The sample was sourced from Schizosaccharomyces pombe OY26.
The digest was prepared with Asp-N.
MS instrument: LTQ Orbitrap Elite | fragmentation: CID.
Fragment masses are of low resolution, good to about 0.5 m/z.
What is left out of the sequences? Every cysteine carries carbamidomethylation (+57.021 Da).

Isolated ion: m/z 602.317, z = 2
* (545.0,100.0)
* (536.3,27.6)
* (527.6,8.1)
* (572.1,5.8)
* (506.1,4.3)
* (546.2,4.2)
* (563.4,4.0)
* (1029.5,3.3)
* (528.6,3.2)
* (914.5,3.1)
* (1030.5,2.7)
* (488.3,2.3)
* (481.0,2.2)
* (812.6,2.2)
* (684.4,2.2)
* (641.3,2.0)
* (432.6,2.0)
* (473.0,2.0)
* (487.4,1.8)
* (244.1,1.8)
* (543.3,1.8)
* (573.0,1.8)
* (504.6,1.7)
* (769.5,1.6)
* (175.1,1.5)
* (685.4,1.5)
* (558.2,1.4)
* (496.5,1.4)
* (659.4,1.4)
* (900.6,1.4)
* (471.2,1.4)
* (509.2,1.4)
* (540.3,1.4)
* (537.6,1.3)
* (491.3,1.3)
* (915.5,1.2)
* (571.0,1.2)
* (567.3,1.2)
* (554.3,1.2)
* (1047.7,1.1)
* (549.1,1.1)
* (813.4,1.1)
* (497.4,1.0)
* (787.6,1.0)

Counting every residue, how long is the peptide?
9 residues in total.

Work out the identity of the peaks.
481.0 = y7++, 545.0 = y8++, 1029.5 = b8+, 684.4 = y5-NH3+, 812.6 = y6-NH3+, 641.3 = b5-H2O+, 813.4 = y6-NH3+ isotope, 1030.5 = b8+ isotope

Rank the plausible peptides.
DQMKRIQER
Confidence in the match: confident

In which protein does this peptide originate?
Clathrin light chain (clc1, Q9USP6), residues 115 to 123.